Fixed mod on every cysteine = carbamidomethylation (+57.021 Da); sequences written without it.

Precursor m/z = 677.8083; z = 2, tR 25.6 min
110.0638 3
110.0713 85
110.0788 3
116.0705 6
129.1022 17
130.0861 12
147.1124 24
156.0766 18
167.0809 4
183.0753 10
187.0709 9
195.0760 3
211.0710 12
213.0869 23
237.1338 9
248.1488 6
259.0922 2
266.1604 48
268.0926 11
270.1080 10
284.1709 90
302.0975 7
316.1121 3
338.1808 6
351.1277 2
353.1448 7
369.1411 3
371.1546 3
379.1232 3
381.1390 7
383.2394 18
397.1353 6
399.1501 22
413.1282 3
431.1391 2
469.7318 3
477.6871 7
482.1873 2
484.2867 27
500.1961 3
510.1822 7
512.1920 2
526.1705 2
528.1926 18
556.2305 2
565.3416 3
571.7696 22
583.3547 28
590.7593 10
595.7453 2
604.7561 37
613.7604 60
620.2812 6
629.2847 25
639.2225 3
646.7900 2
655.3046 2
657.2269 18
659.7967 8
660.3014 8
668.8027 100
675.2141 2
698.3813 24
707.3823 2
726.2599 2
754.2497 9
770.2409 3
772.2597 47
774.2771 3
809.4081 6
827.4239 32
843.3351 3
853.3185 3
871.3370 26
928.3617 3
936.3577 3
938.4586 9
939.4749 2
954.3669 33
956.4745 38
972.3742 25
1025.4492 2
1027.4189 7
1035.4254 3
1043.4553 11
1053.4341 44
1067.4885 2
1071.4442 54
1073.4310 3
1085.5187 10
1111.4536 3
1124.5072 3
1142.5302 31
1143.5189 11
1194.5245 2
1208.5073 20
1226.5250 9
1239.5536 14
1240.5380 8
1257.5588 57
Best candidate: PDGEEEDVTVHK
Match confidence: 99%
PTMs: none; Elemental formula: C56H87N15O24; Explained intensity: 81%; Cleavages seen: 11 of 11; From protein: Cep170-like protein (CEP170P1, Q96L14); Species: Homo sapiens; Observed mass: 1353.602 Da; Residues the ladder does not order: none
Interpreted peaks:
Imm-H: 110.0713
y1-H2O: 129.1022
y1-NH3: 130.0861
y1: 147.1124
internal-GE: 187.0709
b2-H2O: 195.0760
b2: 213.0869
internal-VH: 237.1338
internal-EE: 259.0922
y2-H2O: 266.1604
b3: 270.1080
y2: 284.1709
internal-DGE: 302.0975
internal-GEE: 316.1121
internal-TVH: 338.1808
a4: 371.1546
b4-H2O: 381.1390
y3: 383.2394
b4: 399.1501
internal-DGEE: 431.1391
y8-H2O++: 469.7318
y4: 484.2867
a5: 500.1961
b5-H2O: 510.1822
b5: 528.1926
y5-H2O: 565.3416
y10++: 571.7696
y5: 583.3547
b11-H2O++: 595.7453
b11++: 604.7561
y11-H2O++: 620.2812
y11++: 629.2847
b6-H2O: 639.2225
p-H2O++: 668.8027
y6: 698.3813
b7-H2O: 754.2497
b7: 772.2597
y7-H2O: 809.4081
y7: 827.4239
a8: 843.3351
b8-H2O: 853.3185
b8: 871.3370
y8-H2O: 938.4586
b9-H2O: 954.3669
y8: 956.4745
b9: 972.3742
a10: 1043.4553
b10-H2O: 1053.4341
y9-H2O: 1067.4885
b10: 1071.4442
y9: 1085.5187
y10: 1142.5302
b11: 1208.5073
y11-H2O: 1239.5536
y11-NH3: 1240.5380
y11: 1257.5588

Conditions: The sample was obtained from Homo sapiens. Fragmentation was done with HCD.